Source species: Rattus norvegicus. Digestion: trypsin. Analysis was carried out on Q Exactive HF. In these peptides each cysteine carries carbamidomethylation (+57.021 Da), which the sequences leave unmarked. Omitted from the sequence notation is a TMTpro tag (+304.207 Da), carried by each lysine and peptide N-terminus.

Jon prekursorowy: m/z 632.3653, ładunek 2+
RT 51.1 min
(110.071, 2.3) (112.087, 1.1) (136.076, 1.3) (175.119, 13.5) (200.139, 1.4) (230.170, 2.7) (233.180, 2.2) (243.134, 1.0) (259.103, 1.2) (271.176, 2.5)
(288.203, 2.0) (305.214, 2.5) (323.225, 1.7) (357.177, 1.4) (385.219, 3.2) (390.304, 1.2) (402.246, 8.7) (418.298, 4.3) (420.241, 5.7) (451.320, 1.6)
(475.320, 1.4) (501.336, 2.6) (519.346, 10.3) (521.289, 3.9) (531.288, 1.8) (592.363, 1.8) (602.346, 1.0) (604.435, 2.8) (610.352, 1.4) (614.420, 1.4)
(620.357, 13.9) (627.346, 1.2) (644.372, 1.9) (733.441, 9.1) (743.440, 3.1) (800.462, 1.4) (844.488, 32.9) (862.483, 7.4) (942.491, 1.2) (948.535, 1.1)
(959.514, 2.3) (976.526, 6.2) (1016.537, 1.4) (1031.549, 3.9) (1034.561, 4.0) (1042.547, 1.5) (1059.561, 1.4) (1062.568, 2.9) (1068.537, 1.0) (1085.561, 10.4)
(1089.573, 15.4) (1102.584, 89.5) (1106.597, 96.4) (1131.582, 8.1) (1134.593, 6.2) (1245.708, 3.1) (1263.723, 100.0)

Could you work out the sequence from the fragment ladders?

The neutral mass is 1262.716 Da for the 2+ precursor at m/z 632.3653.

y series read C-terminus first; origin at water plus a proton (19.018):
y1 175.119: +156.101 = R
y2 288.203: +113.084 = L/I
y3 402.246: +114.043 = N
y4 531.288: +129.042 = E
y5 644.372: +113.084 = L/I
y6 743.440: +99.068 = V
y7 844.488: +101.048 = T
Last y ion to whole peptide (MH+): 419.24 = D with the terminal +304.21

b series, reading in from the N-terminus, initial value a proton (1.007):
b1 420.241: +419.234 = D with the terminal +304.21
b2 521.289: +101.048 = T
b3 620.357: +99.068 = V
b4 733.441: +113.084 = L/I
b5 862.483: +129.042 = E
b6 976.526: +114.043 = N
Interval from the last b ion to the full peptide (MH+ less H2O): 269.19 = tentatively L/I + R, order unknown

Matched to DTVIENLR, 1262.716 Da calc. Note that the steps do not separate L from I.

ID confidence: firm, 99%
Ions assigned: 112.087 = imm(R-NH3), 175.119 = y1, 271.176 = y2-NH3, 288.203 = y2, 305.214 = intact tag, 357.177 = internal IEN, 385.219 = y3-NH3, 402.246 = y3, 420.241 = b1, 521.289 = b2, 531.288 = y4, 592.363 = a3, 602.346 = b3-H2O, 620.357 = b3, 627.346 = y5-NH3, 644.372 = y5, 733.441 = b4, 743.440 = y6, 844.488 = y7, 862.483 = b5, 948.535 = a6, 976.526 = b6, 1263.723 = precursor